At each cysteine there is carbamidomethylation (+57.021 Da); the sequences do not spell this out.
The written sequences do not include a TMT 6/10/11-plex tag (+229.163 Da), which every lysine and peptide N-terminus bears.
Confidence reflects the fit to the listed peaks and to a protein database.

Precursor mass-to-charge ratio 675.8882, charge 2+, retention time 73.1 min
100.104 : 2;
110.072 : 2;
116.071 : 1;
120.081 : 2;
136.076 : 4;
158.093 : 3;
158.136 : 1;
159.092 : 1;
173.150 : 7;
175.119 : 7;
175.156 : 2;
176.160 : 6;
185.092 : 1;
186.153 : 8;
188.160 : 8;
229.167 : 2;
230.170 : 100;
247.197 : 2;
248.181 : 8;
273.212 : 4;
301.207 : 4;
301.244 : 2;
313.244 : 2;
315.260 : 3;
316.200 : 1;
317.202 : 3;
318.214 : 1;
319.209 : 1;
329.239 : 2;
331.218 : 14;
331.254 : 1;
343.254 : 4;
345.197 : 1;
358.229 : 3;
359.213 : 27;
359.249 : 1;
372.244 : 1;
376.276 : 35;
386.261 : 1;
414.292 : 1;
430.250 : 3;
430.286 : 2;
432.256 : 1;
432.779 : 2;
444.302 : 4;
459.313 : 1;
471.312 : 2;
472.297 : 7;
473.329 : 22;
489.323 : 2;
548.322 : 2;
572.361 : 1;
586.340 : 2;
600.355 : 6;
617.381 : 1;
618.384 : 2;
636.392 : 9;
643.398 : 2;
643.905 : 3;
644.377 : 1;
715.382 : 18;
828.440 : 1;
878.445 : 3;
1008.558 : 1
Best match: ELQDYPK
Confidence in the match: 0.98
Also possible: none
Modified residues: only the fixed ones
Theoretical neutral mass: 1349.7597 Da
Precursor mass error: +1.6 ppm
Share of listed intensity explained: 67%
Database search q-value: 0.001
Protein: Glutathione S-transferase (EMIHUDRAFT_432907, R1BIF8)
Protein's organism: Emiliania huxleyi
Precursor neutral mass: 1349.762 Da
Stretches of unproven order: none
Fragment ions:
230.170	cleaved tag
376.276	y(1)
359.213	b(1)
473.329	y(2)
715.382	b(4)
331.218	a(1)
636.392	y(3)
472.297	b(2)
600.355	b(3)
136.076	imm(Y)
444.302	a(2)
878.445	b(5)
618.384	y(3)-H2O
359.249	y(1)-NH3
572.361	a(3)

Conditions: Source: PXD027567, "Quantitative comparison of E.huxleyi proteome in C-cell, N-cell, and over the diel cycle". The sample under study is from Emiliania huxleyi. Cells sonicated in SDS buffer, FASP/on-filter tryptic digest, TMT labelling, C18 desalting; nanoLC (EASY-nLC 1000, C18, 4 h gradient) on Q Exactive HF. Digestion protease: trypsin. Fragmentation was carried out by HCD, with Q Exactive HF as the instrument.